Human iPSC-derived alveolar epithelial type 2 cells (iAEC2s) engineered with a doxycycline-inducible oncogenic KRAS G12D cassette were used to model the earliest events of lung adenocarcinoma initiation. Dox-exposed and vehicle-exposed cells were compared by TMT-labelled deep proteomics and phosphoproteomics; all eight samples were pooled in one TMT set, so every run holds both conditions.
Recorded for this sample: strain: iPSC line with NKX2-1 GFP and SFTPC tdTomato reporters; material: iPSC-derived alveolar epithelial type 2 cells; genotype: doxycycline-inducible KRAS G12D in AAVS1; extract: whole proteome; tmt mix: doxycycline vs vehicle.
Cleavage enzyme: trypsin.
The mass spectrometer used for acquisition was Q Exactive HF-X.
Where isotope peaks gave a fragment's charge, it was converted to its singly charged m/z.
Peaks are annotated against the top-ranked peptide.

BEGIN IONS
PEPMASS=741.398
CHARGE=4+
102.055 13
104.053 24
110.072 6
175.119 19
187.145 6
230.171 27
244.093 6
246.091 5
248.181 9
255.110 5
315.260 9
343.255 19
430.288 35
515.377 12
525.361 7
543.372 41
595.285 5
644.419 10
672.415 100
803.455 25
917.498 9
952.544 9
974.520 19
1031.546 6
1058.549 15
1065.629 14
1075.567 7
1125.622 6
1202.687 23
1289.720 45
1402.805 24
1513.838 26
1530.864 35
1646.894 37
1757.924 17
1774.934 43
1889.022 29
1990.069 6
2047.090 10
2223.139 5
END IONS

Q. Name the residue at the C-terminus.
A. It is arginine (R).

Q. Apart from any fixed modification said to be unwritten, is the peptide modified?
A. Yes, the peptide carries a TMT 6/10/11-plex tag on the N-terminus and a TMT 6/10/11-plex tag on K17.

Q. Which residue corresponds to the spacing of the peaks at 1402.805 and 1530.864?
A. Delta = 128.059; match: glutamine (Q) (residue mass 128.059).

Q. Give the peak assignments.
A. y1 +R = 175.119 | y4 +QYE = 595.285 | y5 +K(tmt) = 952.544 | y6 +L = 1065.629 | y7 +H = 1202.687 | y8 +S = 1289.720 | y9 +L = 1402.805 | y10 +Q = 1530.864 | y12 +ED = 1774.934 | b1 +(tmt)-I = 343.255 | b2 +S = 430.288 | b3 +I = 543.372 | b4 +E = 672.415 | b5 +M = 803.455 | b6 +N = 917.498 | b7 +G = 974.520 | b8 +T = 1075.567 | y10-NH3 = 1513.838 | b3-H2O = 525.361 | b8-NH3 = 1058.549 | a1 = 315.260 | a3 = 515.377 | a4 = 644.419 | int DQ = 244.093 | int MN = 246.091 | imm. E = 102.055 | imm. M = 104.053 | imm. H = 110.072 | whole tag = 230.171

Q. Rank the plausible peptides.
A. (tmt)-ISIEMNGTLEDQLSHLK(tmt)QYER
Confidence in the match: confident
Other contenders: -